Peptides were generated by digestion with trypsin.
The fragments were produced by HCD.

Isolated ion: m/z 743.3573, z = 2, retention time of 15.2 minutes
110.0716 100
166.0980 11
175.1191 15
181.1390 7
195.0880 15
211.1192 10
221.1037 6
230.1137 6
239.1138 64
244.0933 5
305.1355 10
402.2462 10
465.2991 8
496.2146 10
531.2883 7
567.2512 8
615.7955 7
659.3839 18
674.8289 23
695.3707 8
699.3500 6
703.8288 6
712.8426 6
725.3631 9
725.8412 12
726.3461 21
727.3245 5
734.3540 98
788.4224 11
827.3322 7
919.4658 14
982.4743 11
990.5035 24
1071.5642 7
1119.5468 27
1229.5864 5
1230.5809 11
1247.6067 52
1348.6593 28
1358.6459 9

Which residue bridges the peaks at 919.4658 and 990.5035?
Measured gap 71.0377 versus residue mass 71.0371: a match to alanine (A).

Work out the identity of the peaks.
- 110.0716: immonium H
- 175.1191: y(1)
- 211.1192: a(2)
- 221.1037: b(2)-H2O
- 230.1137: internal TQ
- 239.1138: b(2)
- 244.0933: internal EN
- 402.2462: y(3)
- 496.2146: b(4)
- 531.2883: y(4)
- 567.2512: b(5)
- 615.7955: y(10)-NH3++
- 659.3839: y(5)
- 674.8289: y(11)++
- 734.3540: precursor-H2O++
- 788.4224: y(6)
- 827.3322: b(7)
- 919.4658: y(7)
- 990.5035: y(8)
- 1119.5468: y(9)
- 1229.5864: y(10)-H2O
- 1230.5809: y(10)-NH3
- 1247.6067: y(10)
- 1348.6593: y(11)

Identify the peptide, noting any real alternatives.
HTQEAMEKENLR (confident, 99%)

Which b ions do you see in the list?
b2, b4, b5 and b7.

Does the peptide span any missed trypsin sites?
1 in total, after K8.

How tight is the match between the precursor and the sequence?
Error -2.8 ppm vs. calculated m/z 743.3594.